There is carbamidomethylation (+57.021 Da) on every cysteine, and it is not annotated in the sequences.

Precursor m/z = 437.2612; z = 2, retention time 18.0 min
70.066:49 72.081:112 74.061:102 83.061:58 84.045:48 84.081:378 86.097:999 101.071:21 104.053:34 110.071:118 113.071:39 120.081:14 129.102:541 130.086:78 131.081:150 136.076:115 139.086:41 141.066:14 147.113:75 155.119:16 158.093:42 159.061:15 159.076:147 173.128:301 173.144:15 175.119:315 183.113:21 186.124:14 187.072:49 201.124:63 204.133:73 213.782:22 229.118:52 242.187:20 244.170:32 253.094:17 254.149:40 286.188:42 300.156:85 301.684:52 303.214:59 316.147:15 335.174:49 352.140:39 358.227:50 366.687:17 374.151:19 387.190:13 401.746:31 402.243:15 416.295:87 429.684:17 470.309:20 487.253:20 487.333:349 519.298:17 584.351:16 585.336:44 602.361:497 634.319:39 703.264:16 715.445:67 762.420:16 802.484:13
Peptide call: ASIDALKR
Estimated probability: 0.50
Also possible: ASLDALKR (prob. 0.50)
Measured neutral mass: 872.508 Da
Annotation (first sequence):
- 84.081: imm K-NH3
- 86.097: imm L/I
- 131.081: a2
- 141.066: b2-H2O
- 158.093: y1-NH3
- 159.076: b2
- 173.128: internal-SI-CO
- 175.119: y1
- 183.113: internal-SI-H2O
- 187.072: internal-DA
- 201.124: internal-SI
- 229.118: internal-ID
- 242.187: internal-LK
- 244.170: y4²⁺
- 254.149: b3-H2O
- 286.188: y2-NH3
- 300.156: internal-IDA
- 301.684: y5²⁺
- 303.214: y2
- 358.227: y6²⁺
- 387.190: b4
- 401.746: y7²⁺
- 416.295: y3
- 470.309: y4-NH3
- 487.333: y4
- 584.351: y5-H2O
- 585.336: y5-NH3
- 602.361: y5
- 715.445: y6
- 802.484: y7

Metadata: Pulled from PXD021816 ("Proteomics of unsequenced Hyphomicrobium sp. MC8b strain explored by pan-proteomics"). The sample was taken from Hyphomicrobium sp. MC8b. The sample: strain: MC8b; material: cells; medium: mineral minimal medium; time: exponential phase; genome: PRJEB40967. Proteins were digested with trypsin. Measurements were performed with Q Exactive HF as the instrument.